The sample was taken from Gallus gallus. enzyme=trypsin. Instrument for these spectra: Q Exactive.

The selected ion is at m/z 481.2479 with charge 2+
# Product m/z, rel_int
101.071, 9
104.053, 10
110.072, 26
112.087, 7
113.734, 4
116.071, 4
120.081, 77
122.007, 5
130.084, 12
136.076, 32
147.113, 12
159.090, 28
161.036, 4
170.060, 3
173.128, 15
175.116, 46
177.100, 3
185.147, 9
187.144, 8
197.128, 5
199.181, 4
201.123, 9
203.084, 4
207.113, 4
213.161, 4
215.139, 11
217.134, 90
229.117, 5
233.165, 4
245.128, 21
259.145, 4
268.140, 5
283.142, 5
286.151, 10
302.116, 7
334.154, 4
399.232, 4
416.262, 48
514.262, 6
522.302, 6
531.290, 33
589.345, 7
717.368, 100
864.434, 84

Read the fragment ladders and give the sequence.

Precursor (2+) at m/z 481.2479: neutral mass 960.481 Da.

The y ions, taken from the C-terminus, build up from water plus a proton (19.018):
y1 175.116: +156.098 = R
y3 416.262: +241.146 = tentatively L/I + Q, order unknown
y4 531.290: +115.028 = D
y5 717.368: +186.078 = W
y6 864.434: +147.066 = F
Last y -> MH+ (whole peptide): 97.05 = P

These steps get as far as PFWD[241.146]R, leaving the gaps open.

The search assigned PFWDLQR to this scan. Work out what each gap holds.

241.146: LQ, 241.143 by calculation
Peptide mass: 960.482 Da (calculated).

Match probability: 99%
Fragment assignments: 101.071 is imm(Q); 112.087 is imm(R-NH3); 120.081 is imm(F); 159.090 is imm(W); 175.116 is y1; 201.123 is int. DL-CO; 217.134 is a2; 229.117 is int. DL; 245.128 is b2; 286.151 is y2-NH3; 302.116 is int. WD; 334.154 is int. FW; 399.232 is y3-NH3; 416.262 is y3; 514.262 is y4-NH3; 531.290 is y4; 717.368 is y5; 864.434 is y6